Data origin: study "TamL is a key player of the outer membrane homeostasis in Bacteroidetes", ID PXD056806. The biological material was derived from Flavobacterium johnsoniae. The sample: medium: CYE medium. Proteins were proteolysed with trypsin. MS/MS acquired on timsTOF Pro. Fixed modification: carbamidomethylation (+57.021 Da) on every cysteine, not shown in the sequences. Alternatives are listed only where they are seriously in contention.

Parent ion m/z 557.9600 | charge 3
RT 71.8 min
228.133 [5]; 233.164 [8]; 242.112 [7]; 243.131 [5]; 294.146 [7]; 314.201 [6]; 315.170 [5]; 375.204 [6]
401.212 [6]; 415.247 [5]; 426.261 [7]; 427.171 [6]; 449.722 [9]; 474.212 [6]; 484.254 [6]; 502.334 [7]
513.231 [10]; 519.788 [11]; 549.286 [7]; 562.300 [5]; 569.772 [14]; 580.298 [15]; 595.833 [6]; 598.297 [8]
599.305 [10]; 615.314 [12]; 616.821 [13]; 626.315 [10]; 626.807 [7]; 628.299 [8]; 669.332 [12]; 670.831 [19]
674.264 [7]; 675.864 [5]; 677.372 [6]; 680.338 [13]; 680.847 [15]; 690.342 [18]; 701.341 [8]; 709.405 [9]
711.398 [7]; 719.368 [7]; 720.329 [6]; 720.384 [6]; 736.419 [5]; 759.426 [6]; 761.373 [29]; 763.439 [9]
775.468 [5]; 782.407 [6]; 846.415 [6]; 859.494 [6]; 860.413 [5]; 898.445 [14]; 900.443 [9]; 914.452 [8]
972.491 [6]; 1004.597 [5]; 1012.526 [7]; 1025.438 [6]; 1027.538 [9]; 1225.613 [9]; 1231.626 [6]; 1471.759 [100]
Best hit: SILEAFIHAGAANETK
Confidence in the match: 0.90
Other candidates: none close
Molecular formula: C74H118N20O24
Theoretical neutral mass: 1670.8628 Da
Share of listed intensity explained: 33%
Bonds covered: 5 of 15
Protein match: CTP synthase (pyrG, A5FHA4)
Neutral mass: 1670.858 Da
Residues whose order the peaks leave open: S1-I2, L3-E4, A5-I7, G10-K16
Marked peaks: 1471.759 (y14+), 761.373 (y8+), 670.831 (y13-H2O++), 690.342 (y7+), 898.445 (y9+), 615.314 (y12++), 449.722 (y9++), 474.212 (y4-NH3+)